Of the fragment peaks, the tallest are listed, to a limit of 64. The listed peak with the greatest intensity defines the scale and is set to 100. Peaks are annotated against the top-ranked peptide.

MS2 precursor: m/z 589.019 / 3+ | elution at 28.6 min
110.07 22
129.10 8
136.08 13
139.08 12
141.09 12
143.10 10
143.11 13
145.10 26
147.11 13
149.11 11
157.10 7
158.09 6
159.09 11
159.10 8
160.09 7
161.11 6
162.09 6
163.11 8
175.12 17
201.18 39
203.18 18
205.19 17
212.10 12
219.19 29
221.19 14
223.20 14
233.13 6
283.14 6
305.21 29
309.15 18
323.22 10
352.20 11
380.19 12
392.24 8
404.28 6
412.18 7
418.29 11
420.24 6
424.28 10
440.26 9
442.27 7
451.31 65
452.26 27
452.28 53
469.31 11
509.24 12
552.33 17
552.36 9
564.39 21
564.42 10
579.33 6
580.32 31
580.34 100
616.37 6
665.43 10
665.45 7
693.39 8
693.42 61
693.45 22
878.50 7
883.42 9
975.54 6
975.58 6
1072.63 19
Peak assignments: 451.31 = y1, 693.45 = y3, 975.58 = y6, 1072.63 = y7, 452.28 = b1, 580.34 = b2, 693.42 = b3, 424.28 = a1, 665.43 = a3, 283.14 = internal-PNA, 380.19 = internal-PPNA, 412.18 = internal-PNAE, 509.24 = internal-PPNAE
Putative peptide: [iTRAQ8plex]-FQIPPNAELK[iTRAQ8plex]
Confidence in the match: very strong
PTMs: an iTRAQ 8-plex tag on the N-terminus and an iTRAQ 8-plex tag on K10
Molecular formula: C68[13C]14H133N19[15N]2O21
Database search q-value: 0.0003
Neutral mass: 1764.035 Da
Order not fixed by the main ion series: P5-A7, E8-L9

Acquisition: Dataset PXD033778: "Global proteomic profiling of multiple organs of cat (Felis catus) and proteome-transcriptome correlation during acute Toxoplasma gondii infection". The specimen is from Felis catus. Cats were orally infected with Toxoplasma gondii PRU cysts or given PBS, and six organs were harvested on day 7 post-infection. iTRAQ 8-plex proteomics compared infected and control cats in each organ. The proteins were cleaved with trypsin. Instrument for these spectra: TripleTOF 5600.